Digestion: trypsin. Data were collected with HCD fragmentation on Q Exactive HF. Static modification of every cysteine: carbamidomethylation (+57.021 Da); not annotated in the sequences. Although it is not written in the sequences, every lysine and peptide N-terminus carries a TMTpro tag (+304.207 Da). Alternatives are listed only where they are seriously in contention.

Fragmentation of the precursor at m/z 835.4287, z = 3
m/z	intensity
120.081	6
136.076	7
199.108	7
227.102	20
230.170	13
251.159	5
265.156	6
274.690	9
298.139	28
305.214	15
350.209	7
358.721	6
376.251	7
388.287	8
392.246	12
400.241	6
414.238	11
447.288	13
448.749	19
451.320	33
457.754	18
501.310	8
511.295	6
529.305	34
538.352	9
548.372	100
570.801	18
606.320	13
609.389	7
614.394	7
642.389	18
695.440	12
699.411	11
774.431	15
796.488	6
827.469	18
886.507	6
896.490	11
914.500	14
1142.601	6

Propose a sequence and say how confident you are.
SHLGQSPEACSSYTFPK (99%)

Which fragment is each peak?
120.081 (imm(F)), 136.076 (imm(Y)), 199.108 (int(PE-CO)), 227.102 (int(PE)), 265.156 (b2²⁺), 274.690 (y2²⁺), 298.139 (int(PEA)), 305.214 (tag ion), 350.209 (b4²⁺), 392.246 (b1), 414.238 (b5²⁺), 448.749 (b6-H2O²⁺), 451.320 (y1), 457.754 (b6²⁺), 501.310 (a2), 511.295 (b2-H2O), 529.305 (b2), 548.372 (y2), 570.801 (b8²⁺), 606.320 (b9²⁺), 614.394 (a3), 642.389 (b3), 695.440 (y3), 699.411 (b4), 796.488 (y4), 827.469 (b5), 886.507 (a6), 896.490 (b6-H2O), 914.500 (b6)

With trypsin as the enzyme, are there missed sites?
No, none.

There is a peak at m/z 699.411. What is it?
The signal at m/z 699.411 corresponds to b4, namely the first 4 residues (SHLG), charge 1+.

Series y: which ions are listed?
y1, y2, y3 and y4.

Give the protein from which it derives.
Enoyl-CoA delta isomerase 2 (Eci2, Q5XIC0), residues 270 to 286.